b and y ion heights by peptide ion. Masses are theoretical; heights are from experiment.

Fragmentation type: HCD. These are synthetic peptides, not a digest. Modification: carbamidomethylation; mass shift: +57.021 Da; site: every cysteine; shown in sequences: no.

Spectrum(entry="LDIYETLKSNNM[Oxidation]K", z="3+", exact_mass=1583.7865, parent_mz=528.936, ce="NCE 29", peaks=[(147.113, 5, "y1"), (229.118, 50, "b2"), (294.148, 3, "y2"), (342.202, 6, "b3"), (369.184, 2, "y6++"), (408.191, 2, "y3"), (425.726, 2, "y7++"), (476.250, 12, "y8++"), (522.234, 3, "y4"), (540.771, 28, "y9++"), (609.266, 14, "y5"), (622.303, 87, "y10++"), (678.845, 100, "y11++"), (736.359, 100, "y12++"), (737.361, 25, "y6"), (850.445, 5, "y7"), (951.493, 7, "y8"), (1080.535, 5, "y9"), (1243.599, 2, "y10")])

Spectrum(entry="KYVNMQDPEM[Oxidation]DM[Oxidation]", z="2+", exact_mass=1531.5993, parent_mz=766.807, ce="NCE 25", peaks=[(166.053, 28, "y1"), (281.080, 60, "y2"), (292.166, 6, "b2"), (391.234, 24, "b3"), (428.116, 38, "y3"), (505.277, 7, "b4"), (553.253, 1, "b9++"), (557.158, 3, "y4"), (626.770, 2, "b10++"), (636.317, 18, "b5"), (654.211, 97, "y5"), (684.284, 13, "b11++"), (764.376, 34, "b6"), (769.238, 36, "y6"), (879.403, 100, "b7"), (897.296, 10, "y7"), (976.456, 2, "b8"), (1028.337, 7, "y8"), (1105.498, 28, "b9"), (1142.380, 10, "y9"), (1241.448, 2, "y10"), (1252.534, 19, "b10"), (1367.561, 7, "b11")])

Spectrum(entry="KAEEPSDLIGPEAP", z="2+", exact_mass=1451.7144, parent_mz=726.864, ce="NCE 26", peaks=[(116.071, 59, "y1"), (187.108, 32, "y2"), (329.182, 4, "b3"), (413.203, 17, "y4"), (458.225, 17, "b4"), (470.225, 14, "y5"), (520.767, 6, "b10++"), (569.293, 9, "b11++"), (583.309, 5, "y6"), (633.814, 33, "b12++"), (669.333, 25, "b13++"), (757.336, 5, "b7"), (870.420, 23, "b8"), (983.504, 100, "b9"), (1040.526, 49, "b10"), (1266.621, 16, "b12"), (1337.658, 24, "b13")])

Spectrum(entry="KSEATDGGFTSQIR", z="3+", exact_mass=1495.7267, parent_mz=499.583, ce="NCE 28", peaks=[(173.092, 2, "b3++"), (175.119, 14, "y1"), (216.134, 2, "b2"), (252.150, 5, "y4++"), (259.134, 1, "b5++"), (288.203, 13, "y2"), (302.674, 18, "y5++"), (316.648, 3, "b6++"), (345.159, 8, "b7++"), (373.669, 4, "b8++"), (376.208, 7, "y6++"), (416.214, 4, "b4"), (416.262, 19, "y3"), (497.727, 9, "b10++"), (503.294, 75, "y4"), (517.262, 4, "b5"), (604.341, 100, "y5"), (632.289, 11, "b6"), (689.310, 7, "b7"), (746.332, 63, "b8"), (751.410, 10, "y6"), (808.431, 3, "y7"), (893.400, 29, "b9"), (994.448, 3, "b10")])

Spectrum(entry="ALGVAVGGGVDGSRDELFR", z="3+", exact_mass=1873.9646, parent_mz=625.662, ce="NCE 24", peaks=[(175.119, 1, "y1"), (185.128, 18, "b2"), (242.150, 20, "b3"), (341.218, 14, "b4"), (412.255, 13, "b5"), (490.251, 8, "y8++"), (511.324, 7, "b6"), (564.314, 2, "y4"), (568.345, 1, "b7"), (625.810, 4, "y11++"), (654.321, 13, "y12++"), (682.831, 77, "y13++"), (732.365, 48, "y14++"), (767.884, 100, "y15++"), (817.418, 6, "y16++"), (845.929, 56, "y17++")])

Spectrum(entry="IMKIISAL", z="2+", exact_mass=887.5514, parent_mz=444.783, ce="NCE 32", peaks=[(132.102, 100, "y1"), (203.139, 35, "y2"), (245.132, 9, "b2"), (290.171, 9, "y3"), (373.227, 37, "b3"), (403.255, 8, "y4"), (486.311, 45, "b4"), (599.395, 9, "b5"), (644.434, 32, "y6"), (686.427, 8, "b6"), (757.464, 12, "b7"), (775.475, 32, "y7")])

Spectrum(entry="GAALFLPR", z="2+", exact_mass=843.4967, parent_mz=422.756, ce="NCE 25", peaks=[(129.066, 14, "b2"), (175.119, 3, "y1"), (200.103, 38, "b3"), (266.666, 2, "y4++"), (272.172, 11, "y2"), (313.187, 6, "b4"), (323.208, 4, "y5++"), (385.256, 24, "y3"), (460.255, 2, "b5"), (532.324, 100, "y4"), (645.408, 28, "y5"), (716.445, 16, "y6")])

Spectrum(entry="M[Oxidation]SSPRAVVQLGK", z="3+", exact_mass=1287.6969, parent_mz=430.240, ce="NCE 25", peaks=[(147.113, 11, "y1"), (204.134, 18, "y2"), (223.142, 4, "y4++"), (235.075, 11, "b2"), (272.676, 8, "y5++"), (317.218, 19, "y3"), (322.107, 1, "b3"), (322.211, 2, "y6++"), (373.187, 3, "b7++"), (435.780, 3, "y8++"), (445.277, 24, "y4"), (484.306, 95, "y9++"), (486.750, 5, "b9++"), (527.822, 80, "y10++"), (544.345, 29, "y5"), (571.338, 100, "y11++"), (643.414, 2, "y6"), (646.298, 1, "b6"), (714.451, 2, "y7"), (745.366, 2, "b7"), (844.435, 3, "b8"), (972.493, 3, "b9")])

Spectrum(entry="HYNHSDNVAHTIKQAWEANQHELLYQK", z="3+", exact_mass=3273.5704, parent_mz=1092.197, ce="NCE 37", peaks=[(147.113, 18, "y1"), (275.171, 19, "y2"), (301.130, 100, "b2"), (415.172, 27, "b3"), (434.670, 17, "b7++"), (438.235, 40, "y3"), (484.204, 18, "b8++"), (551.319, 25, "y4"), (552.231, 19, "b4"), (588.253, 21, "b10++"), (638.776, 38, "b11++"), (664.403, 20, "y5"), (695.318, 7, "b12++"), (754.290, 25, "b6"), (759.366, 11, "b13++"), (793.445, 11, "y6"), (823.395, 16, "b14++"), (858.914, 21, "b15++"), (868.333, 18, "b7"), (930.504, 17, "y7"), (967.402, 33, "b8"), (1038.439, 72, "b9"), (1058.563, 20, "y8"), (1173.044, 9, "b20++"), (1175.498, 14, "b10"), (1276.545, 10, "b11"), (1318.664, 7, "y22++"), (1372.686, 9, "y11"), (1389.629, 7, "b12")])

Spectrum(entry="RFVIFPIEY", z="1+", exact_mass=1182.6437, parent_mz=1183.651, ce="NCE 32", peaks=[(304.177, 11, "b2"), (311.124, 12, "y2"), (403.245, 13, "b3"), (516.329, 40, "b4"), (521.261, 62, "y4"), (663.398, 57, "b5"), (668.329, 34, "y5"), (873.535, 11, "b7"), (1002.577, 100, "b8")])

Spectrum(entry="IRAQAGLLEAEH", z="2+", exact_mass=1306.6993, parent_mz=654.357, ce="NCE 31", peaks=[(156.077, 100, "y1"), (285.119, 18, "y2"), (356.156, 18, "y3"), (412.261, 2, "b8++"), (476.782, 5, "b9++"), (485.199, 8, "y4"), (598.283, 5, "y5"), (710.431, 12, "b7"), (823.515, 12, "b8"), (952.557, 25, "b9"), (1023.595, 20, "b10"), (1152.637, 65, "b11")])